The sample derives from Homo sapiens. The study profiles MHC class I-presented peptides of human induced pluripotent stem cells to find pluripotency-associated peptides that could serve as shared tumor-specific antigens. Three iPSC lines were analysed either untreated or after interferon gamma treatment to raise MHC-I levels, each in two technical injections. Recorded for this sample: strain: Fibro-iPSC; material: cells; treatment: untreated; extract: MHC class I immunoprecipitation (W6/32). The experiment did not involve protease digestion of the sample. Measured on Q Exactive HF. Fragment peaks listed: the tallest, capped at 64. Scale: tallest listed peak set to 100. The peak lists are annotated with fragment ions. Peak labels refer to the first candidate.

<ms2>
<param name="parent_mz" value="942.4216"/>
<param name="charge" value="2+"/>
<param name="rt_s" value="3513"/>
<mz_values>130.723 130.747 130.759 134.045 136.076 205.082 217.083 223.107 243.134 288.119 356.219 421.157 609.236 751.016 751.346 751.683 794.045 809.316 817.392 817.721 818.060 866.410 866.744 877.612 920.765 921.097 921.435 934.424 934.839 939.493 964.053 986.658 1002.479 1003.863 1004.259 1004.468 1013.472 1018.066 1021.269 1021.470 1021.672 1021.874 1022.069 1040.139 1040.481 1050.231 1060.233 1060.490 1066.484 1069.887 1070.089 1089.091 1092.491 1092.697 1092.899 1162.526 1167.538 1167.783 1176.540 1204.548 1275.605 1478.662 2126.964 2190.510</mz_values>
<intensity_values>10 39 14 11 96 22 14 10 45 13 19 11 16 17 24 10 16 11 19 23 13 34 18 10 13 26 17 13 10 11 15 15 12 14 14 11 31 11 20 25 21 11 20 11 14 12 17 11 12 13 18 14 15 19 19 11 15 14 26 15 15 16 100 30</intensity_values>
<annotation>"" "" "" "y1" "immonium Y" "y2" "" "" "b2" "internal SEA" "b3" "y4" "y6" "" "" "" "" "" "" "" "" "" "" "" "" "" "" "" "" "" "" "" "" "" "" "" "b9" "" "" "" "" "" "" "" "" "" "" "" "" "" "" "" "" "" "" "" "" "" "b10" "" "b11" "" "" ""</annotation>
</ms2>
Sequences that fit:
1) LELPSTENEYVSTSEAD - near certain, 99%
Elemental formula: C79H122N18O35
Explained intensity: 25%
Bond coverage: 8 of 16
Protein match: WW domain-binding protein 4 (WBP4, O75554)
Residues: 312-328
Measured neutral mass: 1882.829 Da